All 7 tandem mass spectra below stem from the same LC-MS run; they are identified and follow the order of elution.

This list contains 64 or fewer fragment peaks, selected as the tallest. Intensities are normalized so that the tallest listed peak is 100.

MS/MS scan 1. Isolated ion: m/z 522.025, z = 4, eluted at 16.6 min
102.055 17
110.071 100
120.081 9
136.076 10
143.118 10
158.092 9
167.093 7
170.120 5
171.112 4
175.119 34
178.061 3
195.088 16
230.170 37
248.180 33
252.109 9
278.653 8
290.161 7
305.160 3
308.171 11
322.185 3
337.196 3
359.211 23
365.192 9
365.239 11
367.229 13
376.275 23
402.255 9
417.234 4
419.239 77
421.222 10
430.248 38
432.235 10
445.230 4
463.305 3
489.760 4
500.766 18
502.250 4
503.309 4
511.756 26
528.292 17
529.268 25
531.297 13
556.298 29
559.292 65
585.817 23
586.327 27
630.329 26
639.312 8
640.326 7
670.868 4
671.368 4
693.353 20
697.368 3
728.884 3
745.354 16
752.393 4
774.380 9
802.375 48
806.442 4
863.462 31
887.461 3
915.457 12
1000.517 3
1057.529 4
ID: (tmt)-EAEAN(deam)GILGHGLHHPFR - secure, 99%
Annotated peaks: [(102.06, "imm(E)"), (110.07, "imm(H)"), (120.08, "imm(F)"), (143.12, "internal GI-CO"), (158.09, "y1-NH3"), (167.09, "internal GH-CO"), (171.11, "internal GI"), (175.12, "y1"), (195.09, "internal GH"), (230.17, "cleaved tag"), (252.11, "internal GHG"), (278.65, "y4++"), (305.16, "y2-NH3"), (308.17, "internal LGH"), (322.19, "y2"), (359.21, "b1"), (365.19, "internal LGHG"), (402.26, "a2"), (419.24, "y3"), (430.25, "b2"), (432.24, "y7++"), (445.23, "internal HGLH"), (500.77, "y8++"), (529.27, "y9++"), (531.30, "a3"), (556.30, "y4"), (559.29, "b3"), (585.82, "y10++"), (630.33, "b4"), (640.33, "b11++"), (670.87, "y12++"), (671.37, "y12++ M+1"), (693.35, "y5"), (745.35, "b5"), (774.38, "a6"), (802.38, "b6"), (806.44, "y6"), (863.46, "y7"), (887.46, "a7"), (915.46, "b7"), (1000.52, "y8")]

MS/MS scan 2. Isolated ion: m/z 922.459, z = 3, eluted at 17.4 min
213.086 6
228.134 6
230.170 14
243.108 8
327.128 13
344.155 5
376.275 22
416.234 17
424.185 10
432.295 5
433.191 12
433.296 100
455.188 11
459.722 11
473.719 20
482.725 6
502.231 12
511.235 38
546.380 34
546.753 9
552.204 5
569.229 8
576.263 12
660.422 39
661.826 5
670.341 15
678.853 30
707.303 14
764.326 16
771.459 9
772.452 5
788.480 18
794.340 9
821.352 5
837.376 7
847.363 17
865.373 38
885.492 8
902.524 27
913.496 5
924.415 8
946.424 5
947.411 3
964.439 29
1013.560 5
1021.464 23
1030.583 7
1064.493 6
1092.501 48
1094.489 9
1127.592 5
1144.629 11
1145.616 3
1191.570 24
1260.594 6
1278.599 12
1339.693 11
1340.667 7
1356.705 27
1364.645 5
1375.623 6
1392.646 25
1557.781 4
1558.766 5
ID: (tmt)-ADC(cam)MGTVGAVSNP(ox)DNQNQNLGK(tmt) via the M+1 peak - probable, 90%
Annotated peaks: [(228.13, "internal NL"), (230.17, "cleaved tag"), (243.11, "internal NQ"), (376.28, "y1"), (416.23, "b2"), (433.30, "y2"), (546.38, "y3"), (576.26, "b3"), (660.42, "y4"), (707.30, "b4"), (764.33, "b5"), (771.46, "y5-NH3"), (788.48, "y5"), (837.38, "a6"), (847.36, "b6-H2O"), (865.37, "b6"), (885.49, "y6-NH3"), (902.52, "y6"), (946.42, "b7-H2O"), (964.44, "b7"), (1013.56, "y7-NH3"), (1021.46, "b8"), (1030.58, "y7"), (1092.50, "b9"), (1127.59, "y8-NH3"), (1144.63, "y8"), (1191.57, "b10"), (1260.59, "b11-H2O"), (1278.60, "b11"), (1364.65, "a12"), (1375.62, "b12-NH3"), (1392.65, "b12")]

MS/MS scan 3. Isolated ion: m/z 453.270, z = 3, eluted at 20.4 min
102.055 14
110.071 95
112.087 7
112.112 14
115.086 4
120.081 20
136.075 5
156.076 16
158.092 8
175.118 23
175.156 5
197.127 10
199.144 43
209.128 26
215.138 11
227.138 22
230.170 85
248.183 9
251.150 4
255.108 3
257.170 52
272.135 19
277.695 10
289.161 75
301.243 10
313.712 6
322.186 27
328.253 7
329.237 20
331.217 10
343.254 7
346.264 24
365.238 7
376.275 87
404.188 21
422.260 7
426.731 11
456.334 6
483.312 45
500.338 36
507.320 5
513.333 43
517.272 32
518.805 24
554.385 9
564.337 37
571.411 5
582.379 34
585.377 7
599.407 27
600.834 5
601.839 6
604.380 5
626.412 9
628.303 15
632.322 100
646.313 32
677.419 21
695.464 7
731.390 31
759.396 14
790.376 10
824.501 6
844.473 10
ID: (tmt)-TWDVLHK(tmt) via the M+1 peak - probable, 85%
Annotated peaks: [(110.07, "imm(H)"), (230.17, "cleaved tag"), (257.17, "y2++"), (313.71, "y3++"), (331.22, "b1"), (376.28, "y1"), (513.33, "y2"), (626.41, "y3"), (632.32, "b3"), (731.39, "b4"), (844.47, "b5")]

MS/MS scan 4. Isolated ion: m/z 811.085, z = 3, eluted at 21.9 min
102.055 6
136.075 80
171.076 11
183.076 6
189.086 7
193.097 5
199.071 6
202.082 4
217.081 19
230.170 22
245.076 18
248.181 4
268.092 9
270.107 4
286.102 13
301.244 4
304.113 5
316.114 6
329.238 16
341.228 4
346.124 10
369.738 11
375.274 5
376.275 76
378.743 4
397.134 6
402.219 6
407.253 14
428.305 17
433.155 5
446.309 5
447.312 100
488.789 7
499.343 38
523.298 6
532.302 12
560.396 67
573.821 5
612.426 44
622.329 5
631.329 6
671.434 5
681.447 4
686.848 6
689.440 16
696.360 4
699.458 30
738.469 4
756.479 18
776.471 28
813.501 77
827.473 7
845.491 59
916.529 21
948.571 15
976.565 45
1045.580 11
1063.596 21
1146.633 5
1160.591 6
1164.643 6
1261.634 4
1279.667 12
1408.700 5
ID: (tmt)-VVALSGGYSTEEAC(cam)SELAK(tmt) via the M+2 peak - probable, 90%
Annotated peaks: [(102.06, "imm(E)"), (136.08, "imm(Y)"), (171.08, "internal ST-H2O"), (189.09, "internal ST"), (199.07, "internal SE-H2O"), (202.08, "internal SGG"), (217.08, "internal SE"), (230.17, "cleaved tag"), (301.24, "a1"), (329.24, "b1"), (376.28, "y1"), (428.31, "b2"), (447.31, "y2"), (499.34, "b3"), (560.40, "y3"), (612.43, "b4"), (671.43, "y4-H2O"), (681.45, "b5-H2O"), (689.44, "y4"), (699.46, "b5"), (738.47, "b6-H2O"), (756.48, "b6"), (776.47, "y5"), (813.50, "b7"), (948.57, "a8"), (976.57, "b8"), (1045.58, "b9-H2O"), (1063.60, "b9"), (1146.63, "b10-H2O"), (1164.64, "b10")]

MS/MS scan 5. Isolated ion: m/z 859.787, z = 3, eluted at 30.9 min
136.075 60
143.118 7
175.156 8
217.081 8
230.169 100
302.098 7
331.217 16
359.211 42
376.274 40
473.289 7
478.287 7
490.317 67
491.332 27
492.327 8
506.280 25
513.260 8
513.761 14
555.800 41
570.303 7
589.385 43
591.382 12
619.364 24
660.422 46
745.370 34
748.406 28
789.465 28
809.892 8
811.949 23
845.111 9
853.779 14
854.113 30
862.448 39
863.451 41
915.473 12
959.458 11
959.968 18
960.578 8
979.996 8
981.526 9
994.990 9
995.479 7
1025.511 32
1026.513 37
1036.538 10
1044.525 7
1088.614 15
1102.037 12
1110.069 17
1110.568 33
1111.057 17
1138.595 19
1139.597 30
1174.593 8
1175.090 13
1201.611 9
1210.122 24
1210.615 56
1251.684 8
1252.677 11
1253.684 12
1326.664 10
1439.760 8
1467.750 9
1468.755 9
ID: (tmt)-EFLENYLLTDEGLEAVNK(tmt) + a sodium ion in place of a proton (+21.982 Da) (site open) - probable, 90%
Annotated peaks: [(136.08, "imm(Y)"), (230.17, "cleaved tag"), (331.22, "a1"), (359.21, "b1"), (376.27, "y1"), (473.29, "y2-NH3"), (478.29, "a2"), (490.32, "y2"), (506.28, "b2"), (589.39, "y3"), (619.36, "b3"), (660.42, "y4"), (748.41, "b4"), (789.47, "y5"), (853.78, "p-H2O+++"), (854.11, "p-NH3+++"), (862.45, "b5"), (863.45, "b5 M+1"), (915.47, "y14++"), (980.00, "y15++"), (1025.51, "b6"), (1026.51, "b6 M+1"), (1036.54, "y16++"), (1088.61, "y8"), (1110.07, "y17++"), (1110.57, "y17++ M+1"), (1138.60, "b7"), (1251.68, "b8"), (1252.68, "b8 M+1"), (1253.68, "b8 M+2"), (1326.66, "y10"), (1439.76, "y11")]

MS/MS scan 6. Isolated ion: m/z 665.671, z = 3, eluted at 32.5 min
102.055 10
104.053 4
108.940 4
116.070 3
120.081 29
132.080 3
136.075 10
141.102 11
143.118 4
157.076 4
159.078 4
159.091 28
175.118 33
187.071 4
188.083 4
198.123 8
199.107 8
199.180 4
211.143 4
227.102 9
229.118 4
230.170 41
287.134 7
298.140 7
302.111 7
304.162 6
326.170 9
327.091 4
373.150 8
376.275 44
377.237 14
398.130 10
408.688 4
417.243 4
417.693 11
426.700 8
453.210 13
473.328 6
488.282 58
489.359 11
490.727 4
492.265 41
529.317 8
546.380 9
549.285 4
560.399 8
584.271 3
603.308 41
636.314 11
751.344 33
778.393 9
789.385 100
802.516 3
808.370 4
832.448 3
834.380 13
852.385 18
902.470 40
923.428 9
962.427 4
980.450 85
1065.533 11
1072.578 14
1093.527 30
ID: (tmt)-FN(deam)GSDTAGLIWDAIER - secure, 99%
Annotated peaks: [(102.06, "imm(E)"), (120.08, "imm(F)"), (159.08, "internal DA-CO"), (159.09, "imm(W)"), (175.12, "y1"), (187.07, "internal DA"), (230.17, "cleaved tag"), (287.13, "y2-NH3"), (302.11, "internal WD"), (304.16, "y2"), (373.15, "internal WDA"), (377.24, "b1"), (417.24, "y3"), (488.28, "y4"), (492.27, "b2"), (549.29, "b3"), (603.31, "y5"), (636.31, "b4"), (751.34, "b5"), (789.39, "y6"), (834.38, "b6-H2O"), (852.39, "b6"), (902.47, "y7"), (923.43, "b7"), (980.45, "b8"), (1065.53, "a9"), (1072.58, "y9"), (1093.53, "b9")]

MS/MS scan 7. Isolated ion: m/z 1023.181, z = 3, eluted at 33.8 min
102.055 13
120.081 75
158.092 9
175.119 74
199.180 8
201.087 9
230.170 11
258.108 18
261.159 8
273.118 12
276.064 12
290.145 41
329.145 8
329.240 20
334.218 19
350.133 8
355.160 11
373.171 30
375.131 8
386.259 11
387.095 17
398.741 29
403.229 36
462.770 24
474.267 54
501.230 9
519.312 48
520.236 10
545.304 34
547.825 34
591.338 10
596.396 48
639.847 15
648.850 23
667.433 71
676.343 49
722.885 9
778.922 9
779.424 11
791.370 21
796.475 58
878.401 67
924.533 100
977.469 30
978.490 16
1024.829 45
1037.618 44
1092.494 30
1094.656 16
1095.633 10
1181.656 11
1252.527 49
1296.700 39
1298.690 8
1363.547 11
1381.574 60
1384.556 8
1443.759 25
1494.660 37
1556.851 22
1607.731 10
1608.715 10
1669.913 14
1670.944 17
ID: (tmt)-VGPLAEQLGSDFLIEC(cam)DVSDM(ox)AALDR via the M+1 peak - probable, 90%
Annotated peaks: [(102.06, "imm(E)"), (120.08, "imm(F)"), (158.09, "y1-NH3"), (175.12, "y1"), (201.09, "internal AE"), (230.17, "cleaved tag"), (258.11, "internal EQ"), (261.16, "internal FL"), (273.12, "y2-NH3"), (276.06, "internal C(cam)D"), (290.15, "y2"), (329.15, "internal AEQ"), (329.24, "b1"), (350.13, "internal SDF"), (373.17, "internal LGSD"), (375.13, "internal C(cam)DV"), (386.26, "b2"), (403.23, "y3"), (474.27, "y4"), (545.30, "y5"), (596.40, "b4"), (667.43, "b5"), (796.48, "b6"), (924.53, "b7"), (1037.62, "b8"), (1296.70, "b11"), (1443.76, "b12"), (1556.85, "b13")]

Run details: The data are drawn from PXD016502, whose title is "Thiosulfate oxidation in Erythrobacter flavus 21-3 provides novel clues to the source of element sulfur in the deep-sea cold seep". The origin of the sample is Qipengyuania flava. Sample details: strain: 21-3; genome: CP032228; material: cells; genotype: wild type; medium: 2216E marine broth in artificial seawater. Proteins were proteolysed with trypsin. Mass spectrometer Q Exactive Plus, fragmentation HCD.